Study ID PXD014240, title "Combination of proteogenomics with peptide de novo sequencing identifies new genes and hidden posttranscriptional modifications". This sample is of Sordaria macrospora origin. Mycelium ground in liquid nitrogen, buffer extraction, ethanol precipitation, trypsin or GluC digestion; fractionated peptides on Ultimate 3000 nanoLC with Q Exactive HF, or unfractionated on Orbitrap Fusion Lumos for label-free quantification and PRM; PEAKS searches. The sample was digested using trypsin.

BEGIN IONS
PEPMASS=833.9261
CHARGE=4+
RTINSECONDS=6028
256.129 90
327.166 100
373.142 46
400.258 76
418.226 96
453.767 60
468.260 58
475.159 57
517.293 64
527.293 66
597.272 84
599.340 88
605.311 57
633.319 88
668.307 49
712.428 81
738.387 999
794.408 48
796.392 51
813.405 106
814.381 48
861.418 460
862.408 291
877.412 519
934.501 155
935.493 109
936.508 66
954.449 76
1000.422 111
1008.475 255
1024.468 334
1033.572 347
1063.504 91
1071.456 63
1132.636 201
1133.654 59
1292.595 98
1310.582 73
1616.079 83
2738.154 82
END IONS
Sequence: AAIRDPNPVVVLENELM(+15.99)YGQVFPMSEAAQK (low, 55%); AAIRDPNPVVVLENELMYGQVFPM(+15.99)SEAAQK (very low, 35%)
Peak identities for the first candidate:
- b8^2, 418.226
- b10^2, 517.293
- b5, 527.293
- y6, 633.319
- b7, 738.387
- y8, 861.418
- b9, 934.501
- y9, 1008.475
- b10, 1033.572
- b11, 1132.636